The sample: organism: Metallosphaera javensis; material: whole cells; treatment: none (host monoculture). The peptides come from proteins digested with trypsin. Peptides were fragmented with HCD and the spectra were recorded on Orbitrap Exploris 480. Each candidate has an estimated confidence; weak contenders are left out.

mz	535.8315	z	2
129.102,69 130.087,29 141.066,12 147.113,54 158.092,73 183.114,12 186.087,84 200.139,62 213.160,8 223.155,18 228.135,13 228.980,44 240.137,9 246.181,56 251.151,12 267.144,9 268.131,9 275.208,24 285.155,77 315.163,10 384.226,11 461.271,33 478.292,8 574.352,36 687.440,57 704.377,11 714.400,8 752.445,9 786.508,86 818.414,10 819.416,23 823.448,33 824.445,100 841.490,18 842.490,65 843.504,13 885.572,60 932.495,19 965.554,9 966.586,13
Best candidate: NAVVILGEKK
Match confidence: firm, 99%
PTMs: none
Calculated mass: 1069.6495 Da
Precursor mass error: -1.0 ppm
Bond coverage: 7 of 9
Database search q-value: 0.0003
Observed mass: 1069.648 Da
Fragment annotation:
129.102,69[y1-H2O] 130.087,29[y1-NH3] 141.066,12[?] 147.113,54[y1] 158.092,73[a2] 183.114,12[?] 186.087,84[b2] 200.139,62[?] 213.160,8[internal VI] 223.155,18[?] 228.135,13[?] 228.980,44[?] 240.137,9[?] 246.181,56[?] 251.151,12[?] 267.144,9[b3-H2O] 268.131,9[b3-NH3] 275.208,24[y2] 285.155,77[b3] 315.163,10[?] 384.226,11[b4] 461.271,33[y4] 478.292,8[?] 574.352,36[y5] 687.440,57[y6] 704.377,11[?] 714.400,8[?] 752.445,9[?] 786.508,86[y7] 818.414,10[?] 819.416,23[?] 823.448,33[?] 824.445,100[?] 841.490,18[?] 842.490,65[?] 843.504,13[?] 885.572,60[y8] 932.495,19[?] 965.554,9[?] 966.586,13[?]